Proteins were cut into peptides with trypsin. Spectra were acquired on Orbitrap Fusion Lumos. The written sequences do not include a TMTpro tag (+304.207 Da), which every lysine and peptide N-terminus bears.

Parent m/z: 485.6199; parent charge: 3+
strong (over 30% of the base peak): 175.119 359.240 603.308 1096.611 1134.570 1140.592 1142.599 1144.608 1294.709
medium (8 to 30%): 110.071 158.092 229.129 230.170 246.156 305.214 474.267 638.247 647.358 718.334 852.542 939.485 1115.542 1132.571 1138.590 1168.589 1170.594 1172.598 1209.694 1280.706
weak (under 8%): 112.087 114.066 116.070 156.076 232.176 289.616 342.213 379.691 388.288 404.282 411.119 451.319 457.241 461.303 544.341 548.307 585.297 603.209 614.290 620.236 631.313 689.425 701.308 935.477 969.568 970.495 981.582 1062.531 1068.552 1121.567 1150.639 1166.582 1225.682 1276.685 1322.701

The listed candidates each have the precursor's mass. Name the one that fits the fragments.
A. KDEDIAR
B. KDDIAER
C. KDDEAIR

Option A. Matched ions (b and y): 10 for A, 4 for B and 6 for C.

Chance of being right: 0.99
Fragment matches: 112.087 [Imm-R-NH3], 158.092 [y(1)-NH3], 175.119 [y(1)], 229.129 [y(2)-NH3], 246.156 [y(2)], 305.214 [intact tag], 342.213 [y(3)-NH3], 359.240 [y(3)], 457.241 [y(4)-NH3], 474.267 [y(4)], 585.297 [y(5)-H2O], 603.308 [y(5)], 701.308 [y(6)-NH3], 718.334 [y(6)], 852.542 [b(2)], 981.582 [b(3)], 1096.611 [b(4)], 1209.694 [b(5)]